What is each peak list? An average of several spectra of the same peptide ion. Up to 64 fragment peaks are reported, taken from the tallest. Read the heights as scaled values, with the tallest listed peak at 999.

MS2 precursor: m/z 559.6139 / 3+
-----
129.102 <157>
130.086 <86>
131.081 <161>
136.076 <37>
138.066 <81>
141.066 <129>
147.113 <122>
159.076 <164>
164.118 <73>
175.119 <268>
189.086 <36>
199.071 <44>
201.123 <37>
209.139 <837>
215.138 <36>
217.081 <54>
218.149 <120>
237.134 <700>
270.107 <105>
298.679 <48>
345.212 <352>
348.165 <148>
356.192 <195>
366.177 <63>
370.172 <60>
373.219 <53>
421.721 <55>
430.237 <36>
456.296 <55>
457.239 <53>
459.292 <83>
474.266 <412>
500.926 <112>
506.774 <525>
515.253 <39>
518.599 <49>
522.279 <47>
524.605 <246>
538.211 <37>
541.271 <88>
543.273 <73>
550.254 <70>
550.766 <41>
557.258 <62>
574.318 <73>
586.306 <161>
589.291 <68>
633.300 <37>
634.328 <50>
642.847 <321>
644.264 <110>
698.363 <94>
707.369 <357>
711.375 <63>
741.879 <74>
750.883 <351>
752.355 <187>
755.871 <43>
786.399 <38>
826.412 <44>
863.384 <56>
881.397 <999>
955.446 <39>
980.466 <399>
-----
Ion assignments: 147.11 (y1); 218.15 (y2); 459.29 (y4); 574.32 (y5); 159.08 (b2); 129.10 (y1-H2O); 130.09 (y1-NH3); 201.12 (y2-NH3); 786.40 (y7-H2O); 141.07 (b2-H2O); 270.11 (b3-H2O); 131.08 (a2)
Peptide call: ASELQRM[+57.0215]ETDLQAK
Est. probability: 0.85
Close rivals: something unlisted 0.15
Theoretical neutral mass: 1675.8199 Da
Intensity explained: 13%
Source protein: Chaperone protein Skp (skp, P0AEU7)

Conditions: The sample under study is from Escherichia coli. Fragmentation = HCD.